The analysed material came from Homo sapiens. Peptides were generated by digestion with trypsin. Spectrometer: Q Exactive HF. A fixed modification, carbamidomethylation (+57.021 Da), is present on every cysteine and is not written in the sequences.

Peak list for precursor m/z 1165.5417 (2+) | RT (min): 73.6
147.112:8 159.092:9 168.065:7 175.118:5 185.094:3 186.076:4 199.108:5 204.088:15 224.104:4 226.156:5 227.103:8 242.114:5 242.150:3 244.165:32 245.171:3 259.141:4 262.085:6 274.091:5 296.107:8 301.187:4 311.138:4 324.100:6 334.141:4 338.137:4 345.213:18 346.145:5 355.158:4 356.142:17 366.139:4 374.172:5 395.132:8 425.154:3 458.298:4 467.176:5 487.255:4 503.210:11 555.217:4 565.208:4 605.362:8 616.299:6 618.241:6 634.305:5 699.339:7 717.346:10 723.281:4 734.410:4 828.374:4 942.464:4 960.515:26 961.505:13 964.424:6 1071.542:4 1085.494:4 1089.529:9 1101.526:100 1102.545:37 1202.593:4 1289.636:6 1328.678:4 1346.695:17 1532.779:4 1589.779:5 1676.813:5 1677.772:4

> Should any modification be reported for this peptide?
No, nothing to report.

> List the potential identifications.
- GTTCYASGWGSIEPEEFLTPK: 99%

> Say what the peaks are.
147.112 (y1), 244.165 (y2), 345.213 (y3), 458.298 (y4), 605.362 (y5), 734.410 (y6), 960.515 (y8), 1089.529 (y9), 1346.695 (y12), 1532.779 (y13), 1589.779 (y14), 1676.813 (y15), 226.156 (y2-H2O), 1071.542 (y9-H2O), 1328.678 (y12-H2O), 242.114 (b3-H2O), 565.208 (b5-H2O), 723.281 (b7-H2O), 338.137 (int(EPE-H2O)), 356.142 (int(EPE)), 503.210 (int(PEEF)), 616.299 (int(PEEFL)), 717.346 (int(PEEFLT)), 159.092 (Imm-W)

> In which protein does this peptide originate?
Prostate-specific antigen (KLK3, P07288), residues 149 to 169.